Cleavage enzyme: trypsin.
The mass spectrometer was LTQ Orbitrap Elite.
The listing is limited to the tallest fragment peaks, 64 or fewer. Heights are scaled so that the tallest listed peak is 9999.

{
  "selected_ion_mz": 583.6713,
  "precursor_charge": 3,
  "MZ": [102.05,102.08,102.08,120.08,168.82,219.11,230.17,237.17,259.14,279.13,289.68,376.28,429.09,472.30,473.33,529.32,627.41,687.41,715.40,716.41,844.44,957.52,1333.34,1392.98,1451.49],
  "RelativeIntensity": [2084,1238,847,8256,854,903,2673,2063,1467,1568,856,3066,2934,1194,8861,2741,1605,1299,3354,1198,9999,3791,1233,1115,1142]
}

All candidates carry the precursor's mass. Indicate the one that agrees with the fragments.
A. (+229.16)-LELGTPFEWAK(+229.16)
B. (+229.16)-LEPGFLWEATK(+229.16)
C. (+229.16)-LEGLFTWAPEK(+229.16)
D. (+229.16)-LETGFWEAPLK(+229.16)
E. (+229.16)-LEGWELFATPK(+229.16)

(E)
Matches (b and y ions) = 2 for A, 2 for B, 3 for C, 2 for D and 8 for E.

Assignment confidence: 99%
Ions assigned:
m/z 102.05: imm E
m/z 120.08: imm F
m/z 219.11: int FA
m/z 230.17: tag ion
m/z 237.17: y2²⁺
m/z 376.28: y1
m/z 472.30: b2
m/z 473.33: y2
m/z 529.32: b3
m/z 627.41: y4-H2O
m/z 715.40: b4
m/z 844.44: b5
m/z 957.52: b6